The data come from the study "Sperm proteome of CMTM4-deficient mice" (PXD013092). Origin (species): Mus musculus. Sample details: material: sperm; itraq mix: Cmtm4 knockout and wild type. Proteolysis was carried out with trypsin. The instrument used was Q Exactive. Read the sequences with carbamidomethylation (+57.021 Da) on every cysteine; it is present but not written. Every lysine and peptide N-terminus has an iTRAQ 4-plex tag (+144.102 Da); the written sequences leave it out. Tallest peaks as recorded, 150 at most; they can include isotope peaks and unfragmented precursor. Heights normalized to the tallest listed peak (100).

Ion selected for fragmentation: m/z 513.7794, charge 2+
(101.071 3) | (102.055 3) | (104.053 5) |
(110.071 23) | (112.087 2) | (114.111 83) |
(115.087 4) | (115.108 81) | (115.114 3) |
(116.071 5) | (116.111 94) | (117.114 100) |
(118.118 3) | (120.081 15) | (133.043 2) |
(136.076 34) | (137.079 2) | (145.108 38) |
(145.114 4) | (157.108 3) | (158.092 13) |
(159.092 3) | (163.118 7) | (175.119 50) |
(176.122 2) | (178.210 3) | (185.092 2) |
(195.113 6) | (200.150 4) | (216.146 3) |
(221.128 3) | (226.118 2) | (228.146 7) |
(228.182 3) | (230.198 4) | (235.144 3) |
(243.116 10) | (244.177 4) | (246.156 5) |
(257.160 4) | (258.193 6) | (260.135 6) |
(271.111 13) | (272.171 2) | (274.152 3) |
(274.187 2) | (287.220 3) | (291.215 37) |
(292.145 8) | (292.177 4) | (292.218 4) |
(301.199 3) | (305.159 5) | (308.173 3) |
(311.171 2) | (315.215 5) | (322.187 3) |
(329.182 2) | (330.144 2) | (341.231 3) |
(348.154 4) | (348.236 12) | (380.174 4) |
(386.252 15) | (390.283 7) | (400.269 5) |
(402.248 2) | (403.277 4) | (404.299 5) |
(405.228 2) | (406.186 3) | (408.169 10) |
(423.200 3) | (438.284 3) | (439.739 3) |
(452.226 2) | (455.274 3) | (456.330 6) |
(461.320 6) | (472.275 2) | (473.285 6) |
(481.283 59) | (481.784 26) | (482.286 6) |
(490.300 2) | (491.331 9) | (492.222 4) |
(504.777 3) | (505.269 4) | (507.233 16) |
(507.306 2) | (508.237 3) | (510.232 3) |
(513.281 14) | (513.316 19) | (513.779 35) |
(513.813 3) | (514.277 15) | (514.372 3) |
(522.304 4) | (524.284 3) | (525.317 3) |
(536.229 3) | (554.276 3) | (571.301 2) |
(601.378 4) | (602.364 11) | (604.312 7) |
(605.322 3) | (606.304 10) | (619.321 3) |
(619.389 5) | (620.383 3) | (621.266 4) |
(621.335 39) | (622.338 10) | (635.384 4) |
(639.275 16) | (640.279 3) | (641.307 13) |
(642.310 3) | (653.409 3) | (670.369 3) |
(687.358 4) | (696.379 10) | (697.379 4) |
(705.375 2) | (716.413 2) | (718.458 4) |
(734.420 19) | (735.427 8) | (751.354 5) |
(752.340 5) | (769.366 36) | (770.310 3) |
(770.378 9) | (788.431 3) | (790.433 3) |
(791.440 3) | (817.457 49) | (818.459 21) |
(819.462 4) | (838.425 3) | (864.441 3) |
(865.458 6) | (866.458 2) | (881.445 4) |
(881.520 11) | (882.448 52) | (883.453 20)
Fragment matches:
  175.119 y1
  322.187 y2
  554.276 y4
  641.307 y5
  769.366 y6
  258.193 b1
  386.252 b2
  473.285 b3
  705.375 b5
  157.108 y1-H2O
  158.092 y1-NH3
  305.159 y2-NH3
  405.228 y3-H2O
  751.354 y6-H2O
  752.340 y6-NH3
  455.274 b3-H2O
  687.358 b5-H2O
  230.198 a1
  504.777 precursor-H2O^2+
  505.269 precursor-NH3^2+
  513.779 precursor^2+
  101.071 imm(Q)
  104.053 imm(M)
  112.087 imm(R-NH3)
  120.081 imm(F)
  145.108 whole tag
  114.111 reporter ion
  115.108 reporter ion
  115.114 reporter ion
  116.111 reporter ion
  117.114 reporter ion
  118.118 reporter ion M+1
  176.122 y1 M+1
  514.277 precursor^2+ M+1
  642.310 y5 M+1
Candidate peptides:
  IQSMTFR, probability 0.99
PTMs: only the fixed ones
Formula: C42[13C]3H75N12[15N]O12S
Share of listed intensity explained: 43%
Bond coverage: 5 of 6
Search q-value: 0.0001
From protein: RIKEN cDNA 4921517D22 gene (4921517D22Rik, Q8CET0)
Order taken from the database: M4-T5